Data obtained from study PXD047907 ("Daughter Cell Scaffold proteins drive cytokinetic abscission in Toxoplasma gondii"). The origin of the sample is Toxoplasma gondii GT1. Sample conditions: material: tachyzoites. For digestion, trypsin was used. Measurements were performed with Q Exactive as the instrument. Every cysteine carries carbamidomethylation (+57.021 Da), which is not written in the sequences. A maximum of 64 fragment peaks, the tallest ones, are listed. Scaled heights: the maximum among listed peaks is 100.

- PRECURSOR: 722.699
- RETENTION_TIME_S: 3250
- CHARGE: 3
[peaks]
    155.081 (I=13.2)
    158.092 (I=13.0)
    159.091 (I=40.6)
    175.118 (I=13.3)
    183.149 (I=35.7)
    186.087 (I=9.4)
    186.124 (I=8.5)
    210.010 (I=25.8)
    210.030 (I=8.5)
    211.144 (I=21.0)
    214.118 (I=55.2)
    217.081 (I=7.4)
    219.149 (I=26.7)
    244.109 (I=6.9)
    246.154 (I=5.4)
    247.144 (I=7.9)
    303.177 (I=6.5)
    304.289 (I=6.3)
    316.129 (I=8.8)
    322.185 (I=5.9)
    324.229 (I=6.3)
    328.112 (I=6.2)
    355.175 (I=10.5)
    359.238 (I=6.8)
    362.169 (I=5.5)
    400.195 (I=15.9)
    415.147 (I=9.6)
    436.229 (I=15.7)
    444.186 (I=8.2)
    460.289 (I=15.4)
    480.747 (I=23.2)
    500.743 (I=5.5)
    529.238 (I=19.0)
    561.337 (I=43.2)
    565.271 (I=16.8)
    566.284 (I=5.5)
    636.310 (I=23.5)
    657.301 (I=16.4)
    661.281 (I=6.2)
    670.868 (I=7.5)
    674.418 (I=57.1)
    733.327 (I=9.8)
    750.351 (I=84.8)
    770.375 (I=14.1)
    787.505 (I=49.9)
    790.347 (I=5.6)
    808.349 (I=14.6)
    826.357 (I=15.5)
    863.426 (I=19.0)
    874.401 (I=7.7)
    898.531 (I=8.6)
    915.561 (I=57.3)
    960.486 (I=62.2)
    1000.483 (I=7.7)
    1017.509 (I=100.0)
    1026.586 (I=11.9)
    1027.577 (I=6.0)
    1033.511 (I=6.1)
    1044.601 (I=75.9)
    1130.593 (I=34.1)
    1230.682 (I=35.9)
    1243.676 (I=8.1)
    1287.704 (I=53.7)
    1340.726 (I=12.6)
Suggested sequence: FVDTESFPLLGPINAENFR [99%]
Modifications: none
Calculated monoisotopic mass: 2165.0793 Da
Explained intensity: 40%
Protein match: Protein disulfide-isomerase (TGGT1_211680, A0A125YQI9)
Protein positions: 218-236
Protein's organism: Toxoplasma gondii
Peak annotations:
  158.09 y1-NH3
  175.12 y1
  219.15 a2
  247.14 b2
  322.19 y2
  324.23 internal PLL
  362.17 b3
  436.23 y3
  480.75 y8++
  500.74 y9-NH3++
  565.27 y4
  636.31 y5
  661.28 b6-H2O
  670.87 y12++
  733.33 y6-NH3
  750.35 y6
  808.35 b7-H2O
  826.36 b7
  863.43 y7
  960.49 y8
  1000.48 y9-NH3
  1017.51 y9
  1130.59 y10
  1243.68 y11
  1340.73 y12